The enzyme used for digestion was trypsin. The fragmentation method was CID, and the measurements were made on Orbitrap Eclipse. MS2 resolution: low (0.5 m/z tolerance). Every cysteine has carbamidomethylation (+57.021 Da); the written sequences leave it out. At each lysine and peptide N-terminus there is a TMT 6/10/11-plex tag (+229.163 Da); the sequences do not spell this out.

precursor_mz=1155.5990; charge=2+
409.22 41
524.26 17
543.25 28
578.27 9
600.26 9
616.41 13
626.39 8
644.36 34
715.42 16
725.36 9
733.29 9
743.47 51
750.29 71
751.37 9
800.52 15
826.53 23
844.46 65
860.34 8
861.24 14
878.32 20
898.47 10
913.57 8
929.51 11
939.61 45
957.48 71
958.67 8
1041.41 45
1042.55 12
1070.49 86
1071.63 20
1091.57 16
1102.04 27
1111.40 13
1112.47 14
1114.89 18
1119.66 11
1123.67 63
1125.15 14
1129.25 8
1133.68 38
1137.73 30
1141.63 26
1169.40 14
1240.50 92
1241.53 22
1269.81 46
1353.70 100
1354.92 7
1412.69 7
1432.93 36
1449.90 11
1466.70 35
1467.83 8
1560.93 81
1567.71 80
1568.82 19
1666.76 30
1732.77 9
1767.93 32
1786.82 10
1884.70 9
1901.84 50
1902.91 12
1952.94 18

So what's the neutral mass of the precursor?
The neutral mass is 2309.183 Da, from (m/z − 1.00728) × 2.

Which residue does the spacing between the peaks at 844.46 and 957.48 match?
For a gap of 113.02, the match is leucine or isoleucine (L/I), with residue mass 113.08.

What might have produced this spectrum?
GAGQTVTIIAQYQPEDYAR (prob. 99%)

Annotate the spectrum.
y3 at 409.22 | y4 at 524.26 | b4 at 543.25 | a5 at 616.41 | b5-H2O at 626.39 | b5 at 644.36 | a6 at 715.42 | b6-H2O at 725.36 | y6-NH3 at 733.29 | b6 at 743.47 | y6 at 750.29 | y6+i at 751.37 | b7-H2O at 826.53 | b7 at 844.46 | y7-H2O at 860.34 | y7-NH3 at 861.24 | y7 at 878.32 | a8 at 929.51 | b8-H2O or y16-H2O^2 at 939.61 | b8 at 957.48 | b8+i at 958.67 | y8 at 1041.41 | y8+i at 1042.55 | b9 at 1070.49 | b9+i at 1071.63 | b10-H2O at 1123.67 | b10 at 1141.63 | y9 at 1169.40 | y10 at 1240.50 | y10+i at 1241.53 | b11 at 1269.81 | y11 at 1353.70 | y12 at 1466.70 | y12+i at 1467.83 | b13 at 1560.93 | y13 at 1567.71 | y13+i at 1568.82 | y14 at 1666.76 | y15 at 1767.93 | b15 at 1786.82 | b16 at 1901.84 | b16+i at 1902.91 | y17 at 1952.94

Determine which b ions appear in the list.
b4, b5, b6, b7, b8, b9, b10, b11, b13, b15 and b16.